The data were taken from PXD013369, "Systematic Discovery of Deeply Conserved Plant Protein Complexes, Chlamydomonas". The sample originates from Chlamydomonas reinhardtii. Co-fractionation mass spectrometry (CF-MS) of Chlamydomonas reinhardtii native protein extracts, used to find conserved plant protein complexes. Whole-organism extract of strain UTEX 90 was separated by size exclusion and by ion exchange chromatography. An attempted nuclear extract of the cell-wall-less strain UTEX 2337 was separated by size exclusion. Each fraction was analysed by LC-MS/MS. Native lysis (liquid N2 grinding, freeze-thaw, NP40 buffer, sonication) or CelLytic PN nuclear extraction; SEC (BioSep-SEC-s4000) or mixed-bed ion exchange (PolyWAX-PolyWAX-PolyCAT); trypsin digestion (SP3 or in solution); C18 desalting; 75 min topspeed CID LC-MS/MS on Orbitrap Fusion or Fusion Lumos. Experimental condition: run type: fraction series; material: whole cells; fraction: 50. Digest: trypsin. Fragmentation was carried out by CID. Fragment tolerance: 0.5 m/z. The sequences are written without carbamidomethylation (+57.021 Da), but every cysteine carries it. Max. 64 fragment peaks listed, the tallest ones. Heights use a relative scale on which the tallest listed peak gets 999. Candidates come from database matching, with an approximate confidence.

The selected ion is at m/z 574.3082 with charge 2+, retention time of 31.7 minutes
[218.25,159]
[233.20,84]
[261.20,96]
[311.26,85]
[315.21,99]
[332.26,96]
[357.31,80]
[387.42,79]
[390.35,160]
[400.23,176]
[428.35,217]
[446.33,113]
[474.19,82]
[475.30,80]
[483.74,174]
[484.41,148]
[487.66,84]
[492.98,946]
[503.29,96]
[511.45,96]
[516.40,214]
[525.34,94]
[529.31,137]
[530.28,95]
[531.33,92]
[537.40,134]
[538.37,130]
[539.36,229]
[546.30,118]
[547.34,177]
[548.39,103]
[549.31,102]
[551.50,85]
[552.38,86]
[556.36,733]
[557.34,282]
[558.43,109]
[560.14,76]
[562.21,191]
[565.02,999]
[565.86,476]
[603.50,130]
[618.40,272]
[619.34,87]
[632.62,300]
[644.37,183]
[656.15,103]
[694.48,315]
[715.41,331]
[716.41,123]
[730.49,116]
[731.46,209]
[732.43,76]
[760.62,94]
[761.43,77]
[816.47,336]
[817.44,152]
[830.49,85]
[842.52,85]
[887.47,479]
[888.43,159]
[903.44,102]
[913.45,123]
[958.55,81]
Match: YPATAQEVLR (prob. 0.99)
PTMs: none
Chemical formula: C51H82N14O16
Calculated mass: 1146.6033 Da
Backbone bonds with an ion: 7 of 9
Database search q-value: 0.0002
Source protein: tRNA-intron lyase (CHLRE_14g630500v5, A0A2K3CYL8)
Order not shown by the fragments: V8-R10
Assigned peaks:
* 233.20 = a2
* 261.20 = b2
* 332.26 = b3
* 387.42 = y3
* 492.98 = y9 2+
* 516.40 = y4
* 565.02 = parent-H2O 2+
* 644.37 = y5
* 715.41 = y6
* 716.41 = y6 isotope
* 816.47 = y7
* 817.44 = y7 isotope
* 887.47 = y8
* 888.43 = y8 isotope